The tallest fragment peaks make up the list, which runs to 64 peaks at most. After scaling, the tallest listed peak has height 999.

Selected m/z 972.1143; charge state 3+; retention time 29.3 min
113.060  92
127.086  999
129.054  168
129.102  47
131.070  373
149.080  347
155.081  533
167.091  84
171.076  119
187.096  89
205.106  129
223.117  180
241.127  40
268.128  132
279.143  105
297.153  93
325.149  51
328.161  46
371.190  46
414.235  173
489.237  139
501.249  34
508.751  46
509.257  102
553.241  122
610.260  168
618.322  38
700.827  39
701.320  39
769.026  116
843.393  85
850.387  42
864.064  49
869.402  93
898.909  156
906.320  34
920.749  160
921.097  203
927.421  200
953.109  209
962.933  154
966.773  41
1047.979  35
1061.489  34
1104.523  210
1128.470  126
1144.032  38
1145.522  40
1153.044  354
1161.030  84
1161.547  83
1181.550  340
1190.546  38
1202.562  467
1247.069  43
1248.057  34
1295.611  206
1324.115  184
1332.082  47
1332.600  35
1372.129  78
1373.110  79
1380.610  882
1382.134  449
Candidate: GPP(+15.99)GPMGPP(+15.99)GLAGPP(+15.99)GESGREGAPGAEGSP(+15.99)GR
Reliability: 0.35
Runners-up: something unlisted [0.65]
Peaks accounted for: {"a2": 127.09, "b2": 155.08, "P(+15.99)G internal": 171.08, "b3": 268.13, "a4": 297.15, "b4": 325.15, "y3-NH3": 328.16, "y5": 489.24, "b6": 553.24, "b7": 610.26, "y15(2+)": 700.83, "y9": 843.39, "y18(2+)": 850.39, "y19(2+)": 898.91, "y20(2+)": 927.42, "y31(3+)": 953.11, "y21(2+)": 962.93, "y23(2+)": 1047.98, "b12": 1061.49, "y24(2+)": 1104.52, "y25-H2O(2+)": 1144.03, "y25(2+)": 1153.04, "y26(2+)": 1181.55, "y27(2+)": 1247.07, "y28(2+)": 1295.61, "y29(2+)": 1324.12, "y30-NH3(2+)": 1372.13, "y30(2+)": 1380.61}

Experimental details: Species: Homo sapiens. Sample conditions: strain: Fujioka; material: cultured cells, crosslinked nuclear lysate; clinical group: acute myeloid leukemia; treatment: IgG isotype control pull-down; extract: RIME immunoprecipitate. Peptides were produced with trypsin as the protease. Run on Q Exactive, fragmented with HCD.